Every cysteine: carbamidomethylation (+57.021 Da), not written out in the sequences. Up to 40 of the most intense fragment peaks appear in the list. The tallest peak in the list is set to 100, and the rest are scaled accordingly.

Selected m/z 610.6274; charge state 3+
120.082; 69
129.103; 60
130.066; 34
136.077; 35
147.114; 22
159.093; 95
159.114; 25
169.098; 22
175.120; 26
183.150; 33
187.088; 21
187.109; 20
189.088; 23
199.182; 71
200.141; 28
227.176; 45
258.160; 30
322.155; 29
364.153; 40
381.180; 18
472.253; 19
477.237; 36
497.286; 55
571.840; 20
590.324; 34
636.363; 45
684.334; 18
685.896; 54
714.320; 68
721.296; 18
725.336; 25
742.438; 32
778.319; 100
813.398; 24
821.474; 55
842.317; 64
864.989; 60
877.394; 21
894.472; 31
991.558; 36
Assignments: y1 at 175.120; y2 at 322.155; y8 at 842.317; b2 at 227.176; b5 at 590.324; y7-CH4SO at 721.296; y8-CH4SO at 778.319; a2 at 199.182; internal AEY at 364.153; internal IAEY at 477.237; imm Y at 136.077; imm W at 159.093
Top candidate: IIAEYIWVGGSGM[Oxidation]DM[Oxidation]R
How sure: probable, 90%
Could also be: n/a
Calculated mass: 1828.8488 Da | Bonds covered: 5 of 15 | Order not shown by the fragments: A3-Y5, I6-V8, G9-D14

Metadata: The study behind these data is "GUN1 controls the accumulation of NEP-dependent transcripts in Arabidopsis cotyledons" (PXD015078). Biological source: Arabidopsis thaliana. The sample: strain: Col-0; genotype: wild type; material: seedlings (cotyledons); treatment: lincomycin; time: 6 days after sowing; extract: soluble protein fraction. Protease used: trypsin. MS instrument: Q Exactive.